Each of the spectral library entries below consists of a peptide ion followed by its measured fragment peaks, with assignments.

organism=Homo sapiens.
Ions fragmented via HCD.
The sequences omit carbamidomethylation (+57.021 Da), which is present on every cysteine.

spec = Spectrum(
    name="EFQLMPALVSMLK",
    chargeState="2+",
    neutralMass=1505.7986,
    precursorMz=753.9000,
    x=np.array([120.081, 129.066, 129.102, 130.086, 136.075, 141.102, 147.112, 152.104, 169.096, 169.133, 175.119, 185.092, 196.144, 197.128, 214.154, 224.137, 231.113, 242.149, 244.165, 249.123, 256.165, 259.107, 260.194, 261.090, 261.159, 263.760, 276.134, 277.118, 282.181, 284.158, 294.143, 322.152, 353.254, 369.157, 381.248, 387.165, 389.216, 391.237, 404.671, 405.176, 406.263, 413.218, 429.756, 443.191, 450.266, 455.227, 468.277, 472.259, 478.270, 482.241, 483.231, 500.250, 512.289, 518.262, 523.324, 571.331, 577.336, 581.307, 599.320, 606.844, 631.290, 684.412, 690.422, 694.402, 712.406, 840.497, 858.510, 934.119, 989.552, 990.543, 991.560, 1102.635, 1230.704]),
    I=np.array([13, 1, 7, 1, 2, 2, 3, 1, 7, 1, 1, 2, 2, 3, 2, 2, 17, 7, 2, 14, 1, 17, 1, 2, 2, 1, 13, 6, 15, 8, 2, 2, 2, 2, 10, 63, 3, 1, 2, 28, 2, 2, 7, 8, 2, 5, 6, 2, 19, 6, 2, 14, 2, 12, 2, 2, 9, 7, 7, 3, 2, 2, 7, 2, 6, 2, 100, 2, 31, 15, 2, 16, 2]),
    annotation=["imm F", "", "y1-H2O", "y1-NH3", "", "PA-CO internal", "y1", "", "PA internal", "", "", "", "", "", "QL-CO internal", "", "", "QL internal", "", "a2", "", "b2-H2O", "y2", "", "", "", "FQ internal", "b2", "PAL internal", "", "", "", "", "", "PALV internal", "b3-H2O", "FQL internal", "y3", "", "b3", "", "LMPA internal", "y8++", "", "", "", "PALVS internal", "", "y4", "", "", "b4-H2O", "", "b4", "", "", "y5", "", "PALVSM internal", "y11-H2O++", "b5-H2O", "", "y6", "", "", "y8-H2O", "y8", "", "y9", "", "", "y10", "y11"]
)
Estimated confidence: high